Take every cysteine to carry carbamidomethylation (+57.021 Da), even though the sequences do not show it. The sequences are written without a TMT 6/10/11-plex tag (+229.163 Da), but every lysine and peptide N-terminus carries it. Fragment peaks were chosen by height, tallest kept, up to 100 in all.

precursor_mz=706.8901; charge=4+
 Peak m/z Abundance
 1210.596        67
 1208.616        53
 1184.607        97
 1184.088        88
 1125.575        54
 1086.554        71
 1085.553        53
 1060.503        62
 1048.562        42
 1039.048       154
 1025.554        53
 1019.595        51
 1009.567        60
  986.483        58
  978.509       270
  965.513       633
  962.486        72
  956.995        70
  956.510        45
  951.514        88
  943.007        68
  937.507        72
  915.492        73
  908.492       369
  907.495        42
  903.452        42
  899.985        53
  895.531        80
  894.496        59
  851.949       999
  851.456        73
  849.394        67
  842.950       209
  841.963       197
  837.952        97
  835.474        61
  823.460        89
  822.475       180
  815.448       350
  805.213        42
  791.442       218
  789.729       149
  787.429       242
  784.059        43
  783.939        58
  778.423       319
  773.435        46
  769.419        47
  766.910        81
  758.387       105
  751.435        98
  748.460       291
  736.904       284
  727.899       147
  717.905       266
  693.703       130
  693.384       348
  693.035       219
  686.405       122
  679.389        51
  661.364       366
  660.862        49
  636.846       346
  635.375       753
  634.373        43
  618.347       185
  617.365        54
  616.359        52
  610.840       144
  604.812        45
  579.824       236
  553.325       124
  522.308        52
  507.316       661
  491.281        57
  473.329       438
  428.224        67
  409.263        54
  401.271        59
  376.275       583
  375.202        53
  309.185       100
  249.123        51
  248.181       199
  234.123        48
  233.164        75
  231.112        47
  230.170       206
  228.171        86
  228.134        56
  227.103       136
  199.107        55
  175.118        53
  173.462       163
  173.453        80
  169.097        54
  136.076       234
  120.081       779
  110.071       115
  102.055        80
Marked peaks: 376.275 [y1], 507.316 [y2], 635.375 [y3], 748.460 [y4], 895.531 [y5], 1009.567 [y6], 409.263 [b3^2], 522.308 [b5^2], 579.824 [b6^2], 636.846 [b7^2], 693.384 [b8^2], 736.904 [b9^2], 787.429 [b10^2], 851.949 [b11^2], 908.492 [b12^2], 965.513 [b13^2], 1039.048 [b14^2], 617.365 [y3-18], 618.347 [y3-17], 727.899 [b9-18^2], 778.423 [b10-18^2], 842.950 [b11-18^2], 899.985 [b12-17^2], 956.510 [b13-18^2], 956.995 [b13-17^2], 199.107 [int EP-28], 227.103 [int EP], 228.134 [int NL], 375.202 [int LNF], 102.055 [imm E], 120.081 [imm F], 230.170 [whole tag]
Candidate: TKEPEDNLSTELNFLQMK (prob. 99%)
Chemical formula: C116[13C]12H209N26[15N]3O39S; Calculated mass: 2823.5297 Da; Mass error: +0.6 ppm; Matched intensity: 55%; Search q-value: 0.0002; Protein: Fibrous sheath-interacting protein 2 (FSIP2, Q5CZC0); Organism: Homo sapiens; Precursor neutral mass: 2823.531 Da; Order not fixed by the main ion series: T1-E3, P4-E5

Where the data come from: The sample was sourced from Homo sapiens. Protein digestion was performed with trypsin. Acquired on Orbitrap Fusion with HCD.